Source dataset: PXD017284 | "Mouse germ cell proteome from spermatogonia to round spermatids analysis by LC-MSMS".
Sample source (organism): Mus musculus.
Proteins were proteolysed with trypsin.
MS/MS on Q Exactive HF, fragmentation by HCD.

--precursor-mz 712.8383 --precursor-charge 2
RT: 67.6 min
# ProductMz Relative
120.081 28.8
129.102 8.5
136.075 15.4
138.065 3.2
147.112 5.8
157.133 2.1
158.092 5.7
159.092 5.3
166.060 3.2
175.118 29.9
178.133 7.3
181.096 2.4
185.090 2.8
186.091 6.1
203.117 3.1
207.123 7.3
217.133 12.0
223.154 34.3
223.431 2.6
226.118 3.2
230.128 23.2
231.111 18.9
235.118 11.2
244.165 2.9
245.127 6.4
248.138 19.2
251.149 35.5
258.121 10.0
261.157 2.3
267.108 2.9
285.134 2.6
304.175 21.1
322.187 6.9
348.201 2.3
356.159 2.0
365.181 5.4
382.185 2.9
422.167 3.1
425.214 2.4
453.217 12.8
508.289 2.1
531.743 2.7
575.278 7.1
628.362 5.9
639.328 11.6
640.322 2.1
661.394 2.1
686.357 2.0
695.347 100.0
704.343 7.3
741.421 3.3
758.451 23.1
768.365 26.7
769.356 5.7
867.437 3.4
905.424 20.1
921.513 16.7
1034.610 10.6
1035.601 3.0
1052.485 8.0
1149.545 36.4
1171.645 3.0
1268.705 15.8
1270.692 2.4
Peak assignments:
- y1 +R, 175.12
- y4 +FVS, 508.29
- y5 +M, 639.33
- y6 +E, 768.37
- y7 +H, 905.42
- y7²⁺, 453.22
- y8 +F, 1052.49
- y9 +P, 1149.55
- y9²⁺, 575.28
- y1-NH3, 158.09
- y2-NH3, 245.13
- b2-H2O, 258.12
- b3-NH3, 356.16
- a2, 248.14
- PFH internal, 382.19
- immonium F, 120.08
Call: QFPFHEMFVSR (confidence 99%)
PTMs: none | Molecular formula: C67H93N17O16S | Precursor error: -6.1 ppm | Intensity explained: 33% | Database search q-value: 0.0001 | From protein: TBC1 domain family member 10A (Tbc1d10a, P58802) | Location: 161-171 | Observed mass: 1423.662 Da | Order not shown by the fragments: Q1-F2, F8-S10